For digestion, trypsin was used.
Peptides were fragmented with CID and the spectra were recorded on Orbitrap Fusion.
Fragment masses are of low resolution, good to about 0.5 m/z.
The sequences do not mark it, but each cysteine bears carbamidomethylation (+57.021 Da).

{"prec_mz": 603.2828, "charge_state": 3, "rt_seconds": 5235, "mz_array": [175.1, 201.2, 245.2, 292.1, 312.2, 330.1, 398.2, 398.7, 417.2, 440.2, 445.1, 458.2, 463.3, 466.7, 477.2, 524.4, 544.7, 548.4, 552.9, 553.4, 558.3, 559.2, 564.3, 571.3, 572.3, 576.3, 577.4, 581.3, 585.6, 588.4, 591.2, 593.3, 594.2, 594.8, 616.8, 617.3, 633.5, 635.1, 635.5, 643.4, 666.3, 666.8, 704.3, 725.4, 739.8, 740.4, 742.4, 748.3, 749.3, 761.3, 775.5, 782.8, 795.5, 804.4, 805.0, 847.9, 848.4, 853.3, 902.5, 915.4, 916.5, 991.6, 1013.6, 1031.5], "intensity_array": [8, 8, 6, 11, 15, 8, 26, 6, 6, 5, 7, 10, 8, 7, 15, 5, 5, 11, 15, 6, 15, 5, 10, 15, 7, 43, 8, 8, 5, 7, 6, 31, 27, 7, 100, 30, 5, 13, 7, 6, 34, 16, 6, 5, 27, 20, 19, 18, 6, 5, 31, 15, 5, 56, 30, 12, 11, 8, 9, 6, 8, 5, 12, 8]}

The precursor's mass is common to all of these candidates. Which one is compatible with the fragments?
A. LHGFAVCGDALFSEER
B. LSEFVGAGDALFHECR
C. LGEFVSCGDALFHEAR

LSEFVGAGDALFHECR, option B. Match counts for b and y ions: 4 for A, 18 for B and 5 for C.

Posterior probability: 99%
What each peak is: y1 (175.1), b2 (201.2), b3-H2O (312.2), b3 (330.1), y7 2+ (466.7), b4 (477.2), y8 2+ (524.4), y9 2+ (552.9), b5-H2O (558.3), b5-H2O iso1 (559.2), b5 (576.3), b5 iso1 (577.4), y10 2+ (588.4), y11 2+ (616.8), b6 (633.5), y12 2+ (666.3), b7 (704.3), y13 2+ (739.8), y5 (748.3), y5 iso1 (749.3), b8 (761.3), y14 2+ (804.4), y15 2+ (847.9), y7-NH3 (915.4)